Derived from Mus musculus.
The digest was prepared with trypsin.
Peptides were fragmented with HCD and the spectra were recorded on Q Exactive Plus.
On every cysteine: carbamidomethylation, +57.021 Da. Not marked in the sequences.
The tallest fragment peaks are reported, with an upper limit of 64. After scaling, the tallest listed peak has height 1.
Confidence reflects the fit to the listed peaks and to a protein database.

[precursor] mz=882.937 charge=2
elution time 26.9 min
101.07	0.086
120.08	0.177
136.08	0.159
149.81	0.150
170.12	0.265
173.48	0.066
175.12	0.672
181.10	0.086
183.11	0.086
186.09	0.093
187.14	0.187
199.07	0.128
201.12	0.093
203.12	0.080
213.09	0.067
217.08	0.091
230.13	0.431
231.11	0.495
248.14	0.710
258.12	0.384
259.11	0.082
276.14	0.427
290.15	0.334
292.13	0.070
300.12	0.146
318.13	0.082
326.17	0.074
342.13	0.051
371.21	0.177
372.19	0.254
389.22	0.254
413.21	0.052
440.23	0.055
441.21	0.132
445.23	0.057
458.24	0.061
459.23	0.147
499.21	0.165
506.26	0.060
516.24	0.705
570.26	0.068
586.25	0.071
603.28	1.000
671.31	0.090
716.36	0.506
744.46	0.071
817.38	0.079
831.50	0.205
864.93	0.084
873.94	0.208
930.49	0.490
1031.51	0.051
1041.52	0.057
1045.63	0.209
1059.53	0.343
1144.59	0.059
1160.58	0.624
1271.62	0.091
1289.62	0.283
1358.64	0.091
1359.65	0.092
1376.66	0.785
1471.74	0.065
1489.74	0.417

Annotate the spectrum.
y1 (175.12), y2 (290.15), y4 (516.24), y5 (603.28), y6 (716.36), y7 (930.49), y8 (1059.53), y9 (1160.58), y10 (1289.62), y11 (1376.66), y12 (1489.74), b2 (276.14), b3 (389.22), y4-NH3 (499.21), y5-NH3 (586.25), y8-H2O (1041.52), y10-H2O (1271.62), y11-H2O (1358.64), y12-H2O (1471.74), b2-H2O (258.12), b2-NH3 (259.11), b3-H2O (371.21), b3-NH3 (372.19), b4-H2O (458.24), b4-NH3 (459.23), b7-H2O (817.38), b8-H2O (1031.51), b9-H2O (1144.59), a1 (101.07), a2 (248.14), precursor-H2O²⁺ (873.94), int LS-H2O (183.11), int SE-H2O (199.07), int LS (201.12), int SE (217.08), int SET-H2O (300.12), int SET (318.13), int PED (342.13), int TEK[hydroxyisobutyryl] (445.23), Imm-F (120.08), y11-H2O+i (1359.65)

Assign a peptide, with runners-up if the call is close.
QFLSETEK[hydroxyisobutyryl]LSPEDR
Assignment confidence: probable
Alternative assignments: none in contention

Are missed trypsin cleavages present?
None.